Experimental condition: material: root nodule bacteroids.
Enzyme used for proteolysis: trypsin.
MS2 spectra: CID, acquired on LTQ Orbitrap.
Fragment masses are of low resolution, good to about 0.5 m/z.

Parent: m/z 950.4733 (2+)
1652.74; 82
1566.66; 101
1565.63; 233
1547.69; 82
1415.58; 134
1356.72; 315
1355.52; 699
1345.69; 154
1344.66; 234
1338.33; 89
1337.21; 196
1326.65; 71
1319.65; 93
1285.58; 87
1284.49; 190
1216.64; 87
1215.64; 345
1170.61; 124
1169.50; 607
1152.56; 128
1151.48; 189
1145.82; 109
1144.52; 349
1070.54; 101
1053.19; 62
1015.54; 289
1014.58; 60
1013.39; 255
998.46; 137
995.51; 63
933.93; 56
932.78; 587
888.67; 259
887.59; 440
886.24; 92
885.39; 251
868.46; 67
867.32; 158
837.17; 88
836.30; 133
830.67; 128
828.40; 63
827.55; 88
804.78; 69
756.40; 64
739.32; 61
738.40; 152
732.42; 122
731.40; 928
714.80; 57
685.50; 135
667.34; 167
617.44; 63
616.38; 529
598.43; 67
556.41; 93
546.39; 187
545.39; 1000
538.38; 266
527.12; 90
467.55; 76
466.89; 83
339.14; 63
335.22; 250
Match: EVQQAEAEQGVDAPISTK (confidence 99%)
Chemical formula: C79H130N22O32 | Error: +5.2 ppm | Source protein: Extracellular solute-binding protein (GFL91_04160, A0A8I2KE25) | Position in protein: 283-300 | Protein's organism: Rhizobium leguminosarum | Measured neutral mass: 1898.932 Da
Peaks accounted for:
y3: 335.22
b3-H2O: 339.14
b5-H2O: 538.38
y5: 545.39
y5 isotope: 546.39
b5: 556.41
y6-H2O: 598.43
y6: 616.38
y6 isotope: 617.44
b6-H2O: 667.34
b6: 685.50
y7: 731.40
y7 isotope: 732.42
b7-H2O: 738.40
b7: 756.40
y16-H2O^2+: 827.55
b8-H2O: 867.32
b8: 885.39
b8 isotope: 886.24
y9: 887.59
y9 isotope: 888.67
b9-H2O: 995.51
y10-NH3: 998.46
b9: 1013.39
b9 isotope: 1014.58
y10: 1015.54
b10: 1070.54
y11: 1144.52
b11-H2O: 1151.48
b11: 1169.50
b11 isotope: 1170.61
y12: 1215.64
y12 isotope: 1216.64
b12: 1284.49
b12 isotope: 1285.58
y13-H2O: 1326.65
y13: 1344.66
y13 isotope: 1345.69
b13: 1355.52
y14: 1415.58
b15-H2O: 1547.69
b15: 1565.63
b15 isotope: 1566.66
b16: 1652.74